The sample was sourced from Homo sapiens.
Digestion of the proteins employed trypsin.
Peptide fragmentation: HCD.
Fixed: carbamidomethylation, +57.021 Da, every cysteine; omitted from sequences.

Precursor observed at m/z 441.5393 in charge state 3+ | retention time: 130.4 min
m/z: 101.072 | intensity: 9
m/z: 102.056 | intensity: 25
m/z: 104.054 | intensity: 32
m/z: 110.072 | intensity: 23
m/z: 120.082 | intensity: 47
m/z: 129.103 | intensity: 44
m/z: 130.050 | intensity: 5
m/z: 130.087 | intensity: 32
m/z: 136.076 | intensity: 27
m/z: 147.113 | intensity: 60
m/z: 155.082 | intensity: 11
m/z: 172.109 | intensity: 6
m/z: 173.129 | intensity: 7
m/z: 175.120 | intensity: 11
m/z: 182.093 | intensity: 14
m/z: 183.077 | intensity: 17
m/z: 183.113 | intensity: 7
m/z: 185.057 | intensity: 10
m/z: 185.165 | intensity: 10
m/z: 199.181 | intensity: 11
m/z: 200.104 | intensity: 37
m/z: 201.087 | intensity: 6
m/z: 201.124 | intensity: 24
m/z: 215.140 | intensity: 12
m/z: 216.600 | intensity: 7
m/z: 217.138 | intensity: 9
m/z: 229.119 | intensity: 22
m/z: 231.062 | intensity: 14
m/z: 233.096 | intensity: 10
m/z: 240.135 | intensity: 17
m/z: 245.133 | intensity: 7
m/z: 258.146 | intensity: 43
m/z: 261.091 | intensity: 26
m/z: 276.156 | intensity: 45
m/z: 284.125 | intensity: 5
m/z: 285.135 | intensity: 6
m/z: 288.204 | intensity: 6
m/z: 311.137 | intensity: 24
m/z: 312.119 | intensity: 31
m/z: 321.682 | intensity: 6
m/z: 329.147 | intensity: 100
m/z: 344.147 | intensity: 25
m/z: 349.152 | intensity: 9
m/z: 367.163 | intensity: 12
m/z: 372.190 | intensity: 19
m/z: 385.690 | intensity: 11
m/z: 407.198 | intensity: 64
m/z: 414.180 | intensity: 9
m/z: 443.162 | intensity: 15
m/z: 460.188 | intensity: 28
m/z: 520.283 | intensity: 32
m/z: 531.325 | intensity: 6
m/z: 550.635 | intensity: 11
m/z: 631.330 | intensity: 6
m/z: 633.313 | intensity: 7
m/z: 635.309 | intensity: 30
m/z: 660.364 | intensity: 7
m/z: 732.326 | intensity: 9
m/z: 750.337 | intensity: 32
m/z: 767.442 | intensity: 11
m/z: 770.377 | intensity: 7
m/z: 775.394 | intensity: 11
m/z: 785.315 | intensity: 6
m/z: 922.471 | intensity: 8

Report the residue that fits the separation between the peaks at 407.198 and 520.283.
Observed 113.085, residue mass 113.084, matched to leucine or isoleucine (L/I).

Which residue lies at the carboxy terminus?
K, that is, lysine.

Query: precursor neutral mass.
1321.596 Da, i.e. (m/z − 1.00728) × 3.

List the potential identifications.
QAEMLDDLMEK
Chance of being right: 99%

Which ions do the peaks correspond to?
101.072 is a1+, 102.056 is Imm-E, 104.054 is Imm-M, 129.103 is y1-H2O+, 130.087 is y1-NH3+, 147.113 is y1+, 172.109 is a2+, 182.093 is b2-H2O+, 183.077 is b2-NH3+, 200.104 is b2+, 201.087 is internal-AE, 201.124 is internal-LD-CO, 217.138 is internal-ML-CO, 229.119 is internal-LD, 231.062 is internal-DD, 233.096 is internal-EM-CO, 245.133 is internal-ML, 258.146 is y2-H2O+, 261.091 is internal-EM, 276.156 is y2+, 311.137 is b3-H2O+, 312.119 is b3-NH3+, 329.147 is b3+, 344.147 is internal-LDD, 367.163 is y6-NH3++, 407.198 is y3+, 443.162 is b4-NH3+, 460.188 is b4+, 520.283 is y4+, 635.309 is y5+, 732.326 is y6-H2O+, 750.337 is y6+, 785.315 is b7-H2O+